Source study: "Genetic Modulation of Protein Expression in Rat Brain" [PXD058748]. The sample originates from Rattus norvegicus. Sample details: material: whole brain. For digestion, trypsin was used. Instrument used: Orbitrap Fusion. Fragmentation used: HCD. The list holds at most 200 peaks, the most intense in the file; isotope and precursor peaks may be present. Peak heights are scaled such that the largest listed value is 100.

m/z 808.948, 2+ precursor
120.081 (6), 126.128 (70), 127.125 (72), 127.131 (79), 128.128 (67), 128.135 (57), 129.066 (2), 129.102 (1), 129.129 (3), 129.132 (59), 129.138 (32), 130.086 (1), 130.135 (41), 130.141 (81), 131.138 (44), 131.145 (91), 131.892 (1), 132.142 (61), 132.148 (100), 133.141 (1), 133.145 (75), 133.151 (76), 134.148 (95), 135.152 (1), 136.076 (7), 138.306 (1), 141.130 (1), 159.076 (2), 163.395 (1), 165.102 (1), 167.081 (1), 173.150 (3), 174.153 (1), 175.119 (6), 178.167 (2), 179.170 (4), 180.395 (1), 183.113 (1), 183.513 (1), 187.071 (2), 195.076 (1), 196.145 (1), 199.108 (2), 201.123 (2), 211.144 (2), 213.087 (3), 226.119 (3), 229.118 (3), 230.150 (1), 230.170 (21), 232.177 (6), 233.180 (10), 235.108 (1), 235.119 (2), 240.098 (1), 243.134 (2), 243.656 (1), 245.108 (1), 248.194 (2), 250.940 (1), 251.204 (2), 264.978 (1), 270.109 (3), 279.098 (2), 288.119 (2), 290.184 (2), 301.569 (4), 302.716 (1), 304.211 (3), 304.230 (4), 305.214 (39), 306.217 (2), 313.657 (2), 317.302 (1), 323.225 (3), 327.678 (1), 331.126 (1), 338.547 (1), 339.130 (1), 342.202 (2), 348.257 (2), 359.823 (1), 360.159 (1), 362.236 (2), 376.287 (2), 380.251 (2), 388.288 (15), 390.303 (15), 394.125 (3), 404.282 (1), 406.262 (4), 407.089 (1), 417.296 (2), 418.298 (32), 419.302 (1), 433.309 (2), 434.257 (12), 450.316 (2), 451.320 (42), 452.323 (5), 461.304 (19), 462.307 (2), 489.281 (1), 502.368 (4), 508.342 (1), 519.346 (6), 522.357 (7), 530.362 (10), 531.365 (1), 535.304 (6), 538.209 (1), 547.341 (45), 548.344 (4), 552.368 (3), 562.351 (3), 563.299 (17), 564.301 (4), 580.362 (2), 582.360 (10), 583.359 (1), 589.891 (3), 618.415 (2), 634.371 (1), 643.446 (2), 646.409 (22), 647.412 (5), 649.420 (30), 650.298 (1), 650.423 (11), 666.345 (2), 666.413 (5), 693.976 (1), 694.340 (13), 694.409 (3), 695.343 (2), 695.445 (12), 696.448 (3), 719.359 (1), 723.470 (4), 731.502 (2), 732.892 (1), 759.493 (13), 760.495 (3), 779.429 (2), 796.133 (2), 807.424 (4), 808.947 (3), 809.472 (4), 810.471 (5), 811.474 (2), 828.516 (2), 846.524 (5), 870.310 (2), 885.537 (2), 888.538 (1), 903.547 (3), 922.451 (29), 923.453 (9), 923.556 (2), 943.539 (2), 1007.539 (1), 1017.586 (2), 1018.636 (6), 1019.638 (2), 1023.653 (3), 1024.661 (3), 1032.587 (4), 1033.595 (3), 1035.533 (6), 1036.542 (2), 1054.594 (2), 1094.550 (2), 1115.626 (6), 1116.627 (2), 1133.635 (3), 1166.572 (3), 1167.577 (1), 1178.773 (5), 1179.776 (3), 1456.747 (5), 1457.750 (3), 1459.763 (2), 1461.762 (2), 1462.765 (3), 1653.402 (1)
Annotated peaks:
132.148 → reporter ion
134.148 → reporter ion
131.145 → reporter ion
130.141 → reporter ion
127.131 → reporter ion
133.151 → reporter ion
133.145 → reporter ion
127.125 → reporter ion
126.128 → reporter ion
128.128 → reporter ion
132.142 → reporter ion
129.132 → reporter ion
128.135 → reporter ion
131.138 → reporter ion
451.320 → y1
130.135 → reporter ion
305.214 → intact tag
129.138 → reporter ion
922.451 → b5
563.299 → b2
694.340 → b3
434.257 → b1
695.445 → y3
582.360 → y2
923.453 → b5 iso1
1035.533 → b6
535.304 → a2
452.323 → y1 iso1
406.262 → a1
564.301 → b2 iso1
808.947 → prec++
1166.572 → b7
129.129 → reporter ion
696.448 → y3 iso1
695.343 → b3 iso1
1036.542 → b6 iso1
306.217 → intact tag iso1
923.556 → y5
666.345 → a3
342.202 → internal LDI
1054.594 → y6
433.309 → y1-H2O
133.141 → reporter ion
1007.539 → a6
1167.577 → b7 iso1
360.159 → internal MLD
583.359 → y2 iso1
135.152 → reporter ion
Interpretation: [TMTpro]-EEMLDIMK[TMTpro], 95%
Chemical formula: C58[13C]14H123N11[15N]4O21S2; Calculated mass: 1615.8810 Da; Explained intensity: 71%; Backbone bonds with an ion: 6 of 7; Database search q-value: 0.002; Measured neutral mass: 1615.881 Da; Stretches of unproven order: L4-D5